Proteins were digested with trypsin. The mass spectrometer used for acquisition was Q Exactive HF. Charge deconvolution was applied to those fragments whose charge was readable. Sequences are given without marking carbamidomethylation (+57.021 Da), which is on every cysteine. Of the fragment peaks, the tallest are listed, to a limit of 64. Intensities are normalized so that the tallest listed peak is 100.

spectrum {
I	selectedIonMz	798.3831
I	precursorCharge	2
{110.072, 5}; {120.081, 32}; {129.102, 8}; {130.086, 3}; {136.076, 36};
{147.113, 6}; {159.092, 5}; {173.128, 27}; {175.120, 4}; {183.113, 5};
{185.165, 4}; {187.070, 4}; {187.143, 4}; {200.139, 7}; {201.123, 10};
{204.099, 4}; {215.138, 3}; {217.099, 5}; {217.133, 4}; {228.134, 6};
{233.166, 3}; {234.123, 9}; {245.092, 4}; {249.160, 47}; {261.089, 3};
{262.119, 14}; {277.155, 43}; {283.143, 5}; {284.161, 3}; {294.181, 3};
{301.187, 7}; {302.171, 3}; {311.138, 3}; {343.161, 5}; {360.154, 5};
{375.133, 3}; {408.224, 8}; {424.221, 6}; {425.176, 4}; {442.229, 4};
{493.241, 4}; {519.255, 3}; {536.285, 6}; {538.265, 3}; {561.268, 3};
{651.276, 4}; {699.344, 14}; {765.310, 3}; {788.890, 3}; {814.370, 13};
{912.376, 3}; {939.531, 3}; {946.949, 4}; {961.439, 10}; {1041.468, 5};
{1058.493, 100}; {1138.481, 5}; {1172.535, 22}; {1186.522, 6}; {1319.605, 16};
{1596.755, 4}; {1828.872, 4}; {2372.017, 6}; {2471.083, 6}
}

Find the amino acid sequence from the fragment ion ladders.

Converting the precursor at m/z 798.3831 (2+) to neutral mass gives 1594.752 Da.

Reading from the C-terminal end, the y series starts at water plus a proton (19.018):
y1 147.113: +128.095 = K
y2 294.181: +147.068 = F
y3 408.224: +114.043 = N
y4 536.285: +128.061 = Q
y5 699.344: +163.059 = Y
y6 814.370: +115.026 = D
y7 961.439: +147.069 = F
y8 1058.493: +97.054 = P
y9 1172.535: +114.042 = N
y10 1319.605: +147.070 = F
Step from the final y ion to the whole peptide (MH+): 276.15 = a gap that fits L/I + Y (order open)

Starting from a proton (1.007), the b series reads from the N-terminus:
b2 277.155: +276.148 = a gap that fits L/I + Y (order open)
b3 424.221: +147.066 = F
b4 538.265: +114.044 = N

What the steps support is (276.148 Da)FNPFDYQNFK; they leave the rest open.

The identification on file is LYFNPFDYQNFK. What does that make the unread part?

LY weighs 276.147, for the gap of 276.148.
Its calculated mass is 1594.746 Da, and the precursor gives 1594.752.

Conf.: 0.99
Marked peaks: 120.081 -> imm. F; 129.102 -> y1-H2O+; 130.086 -> y1-NH3+; 136.076 -> imm. Y; 147.113 -> y1+; 234.123 -> int(FN-CO); 249.160 -> a2+; 262.119 -> int(FN); 277.155 -> b2+; 283.143 -> int(YF-CO); 294.181 -> y2+; 311.138 -> int(YF); 360.154 -> int(PFD); 408.224 -> y3+; 424.221 -> b3+; 519.255 -> y4-NH3+; 536.285 -> y4+; 538.265 -> b4+; 651.276 -> int(PFDYQ); 699.344 -> y5+; 814.370 -> y6+; 961.439 -> y7+; 1041.468 -> y8-NH3+; 1058.493 -> y8+; 1172.535 -> y9+; 1319.605 -> y10+